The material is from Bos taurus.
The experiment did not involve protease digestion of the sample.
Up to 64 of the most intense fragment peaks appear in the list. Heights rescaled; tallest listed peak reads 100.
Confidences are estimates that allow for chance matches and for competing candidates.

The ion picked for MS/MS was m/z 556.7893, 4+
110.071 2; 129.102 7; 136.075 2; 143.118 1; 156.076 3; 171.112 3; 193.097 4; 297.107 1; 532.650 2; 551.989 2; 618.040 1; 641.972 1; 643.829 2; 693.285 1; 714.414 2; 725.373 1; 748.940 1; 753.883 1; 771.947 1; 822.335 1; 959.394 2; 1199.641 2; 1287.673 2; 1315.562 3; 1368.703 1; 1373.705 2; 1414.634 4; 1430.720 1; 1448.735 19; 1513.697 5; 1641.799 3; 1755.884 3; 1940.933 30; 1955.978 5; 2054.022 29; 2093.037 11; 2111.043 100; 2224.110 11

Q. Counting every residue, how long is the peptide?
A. Peptide length = 20 residues.

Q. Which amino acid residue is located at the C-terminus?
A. Histidine, symbol H.

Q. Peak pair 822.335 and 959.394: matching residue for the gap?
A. The gap is 137.059, which matches histidine (H), residue mass 137.059.

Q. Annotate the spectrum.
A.
imm(H): 110.071
a2: 143.118
y1: 156.076
b2: 171.112
y7: 822.335
y8: 959.394
y11: 1315.562
y12: 1414.634
y13: 1513.697
y14: 1641.799
y17: 1940.933
y18: 2054.022
y19-H2O: 2093.037
y19: 2111.043

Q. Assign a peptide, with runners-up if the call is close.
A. LGLGEIKVVEINHEDLGHDH
Assignment confidence: very strong

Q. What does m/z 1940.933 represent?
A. m/z 1940.933, ion y17, the last 17 residues (GEIKVVEINHEDLGHDH), charge 1+.